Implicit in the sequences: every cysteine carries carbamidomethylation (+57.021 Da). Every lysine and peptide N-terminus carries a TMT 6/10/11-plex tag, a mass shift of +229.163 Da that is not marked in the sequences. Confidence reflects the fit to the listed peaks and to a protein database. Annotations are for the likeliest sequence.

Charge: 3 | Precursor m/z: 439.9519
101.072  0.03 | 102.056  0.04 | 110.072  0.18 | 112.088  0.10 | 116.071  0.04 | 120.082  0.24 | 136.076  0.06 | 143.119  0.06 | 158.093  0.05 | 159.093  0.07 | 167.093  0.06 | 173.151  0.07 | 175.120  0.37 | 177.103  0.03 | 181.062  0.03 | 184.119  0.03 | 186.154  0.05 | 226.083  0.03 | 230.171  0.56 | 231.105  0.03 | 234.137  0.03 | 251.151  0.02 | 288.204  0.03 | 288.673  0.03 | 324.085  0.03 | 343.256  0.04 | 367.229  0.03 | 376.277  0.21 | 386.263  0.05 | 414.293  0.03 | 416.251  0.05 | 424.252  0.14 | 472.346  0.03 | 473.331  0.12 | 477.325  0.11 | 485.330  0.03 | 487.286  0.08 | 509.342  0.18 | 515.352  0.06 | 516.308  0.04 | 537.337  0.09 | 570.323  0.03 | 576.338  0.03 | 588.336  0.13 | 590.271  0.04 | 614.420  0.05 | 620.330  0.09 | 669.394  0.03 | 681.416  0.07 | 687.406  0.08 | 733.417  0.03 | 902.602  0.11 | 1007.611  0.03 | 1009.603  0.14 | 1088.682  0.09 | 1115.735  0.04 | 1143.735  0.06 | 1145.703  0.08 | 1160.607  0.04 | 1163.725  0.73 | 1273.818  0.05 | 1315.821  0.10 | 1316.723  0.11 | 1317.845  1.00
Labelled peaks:
175.120: y1
902.602: y6
416.251: b1
487.286: b2
588.336: b3
687.406: b4
1143.735: b6
158.093: y1-NH3
515.352: y2-NH3
614.420: y3-NH3
570.323: b3-H2O
669.394: b4-H2O
1115.735: a6
1317.845: precursor
112.088: imm. R-NH3
159.093: imm. W
230.171: whole tag
Likeliest peptide: WATVVKR
Reliability: 0.95
Modified residues: only the fixed ones
Precursor mass error: +0.3 ppm
Intensity explained: 43%
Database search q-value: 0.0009
Neutral mass: 1316.834 Da
Residues whose order the peaks leave open: V5-K6

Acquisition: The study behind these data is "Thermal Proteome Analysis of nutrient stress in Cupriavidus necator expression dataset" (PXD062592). The sample was prepared from Cupriavidus necator H16. Conditions of this sample: strain: H16; material: cells. Proteolysis: trypsin. The measurements were made on Q Exactive. Fragment m/z values are singly charged equivalents where a charge could be assigned, and as recorded otherwise.